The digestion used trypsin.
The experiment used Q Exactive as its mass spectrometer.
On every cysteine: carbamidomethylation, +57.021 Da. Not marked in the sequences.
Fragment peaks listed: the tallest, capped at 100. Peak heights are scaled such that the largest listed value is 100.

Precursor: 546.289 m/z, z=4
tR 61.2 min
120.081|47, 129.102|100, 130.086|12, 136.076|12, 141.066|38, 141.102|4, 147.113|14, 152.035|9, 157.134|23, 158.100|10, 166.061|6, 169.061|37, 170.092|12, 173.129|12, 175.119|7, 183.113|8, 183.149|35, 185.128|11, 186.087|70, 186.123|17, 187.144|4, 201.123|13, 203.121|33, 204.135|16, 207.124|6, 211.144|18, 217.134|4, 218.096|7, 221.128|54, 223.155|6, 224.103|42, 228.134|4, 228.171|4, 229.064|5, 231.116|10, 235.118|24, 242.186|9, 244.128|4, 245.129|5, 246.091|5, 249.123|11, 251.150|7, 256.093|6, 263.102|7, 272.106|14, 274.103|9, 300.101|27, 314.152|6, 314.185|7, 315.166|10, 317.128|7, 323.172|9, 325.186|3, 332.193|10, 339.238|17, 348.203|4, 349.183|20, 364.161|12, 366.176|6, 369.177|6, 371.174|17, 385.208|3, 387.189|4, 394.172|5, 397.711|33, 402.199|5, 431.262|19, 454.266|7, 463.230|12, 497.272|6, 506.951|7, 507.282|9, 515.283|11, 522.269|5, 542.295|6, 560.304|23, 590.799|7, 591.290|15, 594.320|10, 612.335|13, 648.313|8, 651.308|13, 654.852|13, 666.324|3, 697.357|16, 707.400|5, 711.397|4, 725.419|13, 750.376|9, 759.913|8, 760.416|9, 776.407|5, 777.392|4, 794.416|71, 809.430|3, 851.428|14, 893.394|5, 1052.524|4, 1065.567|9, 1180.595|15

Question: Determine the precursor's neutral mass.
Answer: In daltons, 2181.127, from (m/z − 1.00728) × 4.

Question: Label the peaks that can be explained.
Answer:
y1-H2O: 129.102
y7: 794.416
b2: 186.087
immonium F: 120.081
b2-NH3: 169.061
y7 2+: 397.711
b3-NH3: 300.101
y5: 560.304
y6 2+: 349.183
y4: 431.262
y2-H2O: 186.123
int. PLK: 339.238
y6: 697.357
y2: 204.135
int. PHEVQ: 591.290
y11: 1180.595
y1: 147.113
int. PLKN(+0.98)GT: 612.335
y12 2+: 654.852
y1-NH3: 130.086
int. PHEV: 463.230
int. PHE: 364.161
y3-NH3: 315.166
y3: 332.193
int. N(+0.98)GT: 274.103
y14 3+ isotope: 507.282
y10: 1065.567
y14 2+ isotope: 760.416
y14 2+: 759.913
int. PHEVQG: 648.313
y14 3+: 506.951
b3: 317.128
y11 2+: 590.799
int. PLKN(+0.98): 454.266
int. N(+0.98)GT-H2O: 256.093
int. HEV: 366.176
y5-H2O: 542.295
y7-H2O: 776.407
int. KN(+0.98)GT: 402.199
y7-NH3: 777.392
y13 2+: 711.397
int. N(+0.98)GTI: 387.189
int. IPH: 348.203

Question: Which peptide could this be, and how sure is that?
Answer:
1. ANMVTFPLKN(+0.98)GTIPHEVQGK - confident, 98%

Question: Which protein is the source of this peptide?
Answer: Small ribosomal subunit protein uS5 (rpsE, Q73PL5), residues 76 to 95.

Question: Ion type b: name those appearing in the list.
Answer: b2 and b3.

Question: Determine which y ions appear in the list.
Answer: y1, y2, y3, y4, y5, y6, y7, y10, y11, y12, y13 and y14.